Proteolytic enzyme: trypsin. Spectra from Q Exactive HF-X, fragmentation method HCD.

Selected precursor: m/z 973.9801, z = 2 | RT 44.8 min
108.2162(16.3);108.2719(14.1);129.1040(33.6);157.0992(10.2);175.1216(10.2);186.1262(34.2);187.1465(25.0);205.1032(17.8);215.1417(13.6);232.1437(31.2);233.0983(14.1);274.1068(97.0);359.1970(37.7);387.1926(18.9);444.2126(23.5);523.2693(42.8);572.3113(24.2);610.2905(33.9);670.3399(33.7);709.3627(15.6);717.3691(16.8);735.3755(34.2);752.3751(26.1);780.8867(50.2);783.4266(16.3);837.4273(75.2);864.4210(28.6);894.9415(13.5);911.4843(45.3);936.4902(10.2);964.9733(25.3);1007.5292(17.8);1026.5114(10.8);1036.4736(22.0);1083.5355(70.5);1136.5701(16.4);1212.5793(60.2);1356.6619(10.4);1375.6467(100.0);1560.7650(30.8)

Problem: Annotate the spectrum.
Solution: {"175.1216": "y1", "186.1262": "GK internal", "232.1437": "y2", "274.1068": "b3", "359.1970": "a4", "387.1926": "b4", "444.2126": "b5", "523.2693": "y4", "572.3113": "b6", "670.3399": "y5", "717.3691": "b7-H2O", "735.3755": "b7", "752.3751": "y12(2+)", "780.8867": "y13(2+)", "783.4266": "y6", "837.4273": "y14(2+)", "864.4210": "b8", "894.9415": "y15(2+)", "911.4843": "y7", "964.9733": "precursor-H2O(2+)", "1026.5114": "y8", "1036.4736": "b10", "1083.5355": "y9", "1212.5793": "y10", "1375.6467": "y11", "1560.7650": "y13"}

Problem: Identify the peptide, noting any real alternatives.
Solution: TGDIGKYEGDQLFYQGR (confidence 99%)
Probable second peptide in the scan: TMENDGYEAVQVGYQDK, charge 2, m/z 973.94; its peaks: b2 233.0983, y5 610.2905, y6 709.3627, y8 936.4902, y9 1007.5292, y10 1136.5701, y12 1356.6619